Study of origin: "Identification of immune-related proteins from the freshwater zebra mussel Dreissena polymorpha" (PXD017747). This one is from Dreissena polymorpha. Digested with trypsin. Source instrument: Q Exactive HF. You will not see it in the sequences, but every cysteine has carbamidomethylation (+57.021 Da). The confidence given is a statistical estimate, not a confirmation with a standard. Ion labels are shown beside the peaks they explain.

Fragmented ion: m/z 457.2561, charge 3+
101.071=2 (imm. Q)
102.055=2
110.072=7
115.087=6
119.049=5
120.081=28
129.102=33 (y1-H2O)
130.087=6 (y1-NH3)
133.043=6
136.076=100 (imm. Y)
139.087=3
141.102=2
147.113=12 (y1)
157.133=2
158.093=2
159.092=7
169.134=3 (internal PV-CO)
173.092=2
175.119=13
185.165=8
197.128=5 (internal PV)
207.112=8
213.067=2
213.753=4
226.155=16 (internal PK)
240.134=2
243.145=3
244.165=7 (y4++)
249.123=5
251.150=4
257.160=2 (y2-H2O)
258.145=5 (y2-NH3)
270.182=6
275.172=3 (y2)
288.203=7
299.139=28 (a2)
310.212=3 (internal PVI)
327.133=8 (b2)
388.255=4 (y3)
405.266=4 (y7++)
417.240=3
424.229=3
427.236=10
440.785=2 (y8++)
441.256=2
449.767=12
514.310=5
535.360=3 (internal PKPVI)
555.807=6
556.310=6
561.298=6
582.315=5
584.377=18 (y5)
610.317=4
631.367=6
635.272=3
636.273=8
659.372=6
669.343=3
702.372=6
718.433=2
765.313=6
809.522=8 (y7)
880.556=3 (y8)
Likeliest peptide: YYYAPKPVIQK (0.99)
Modified residues: none | Calculated monoisotopic mass: 1368.7442 Da | Bond coverage: 8 of 10 | Precursor neutral mass: 1368.746 Da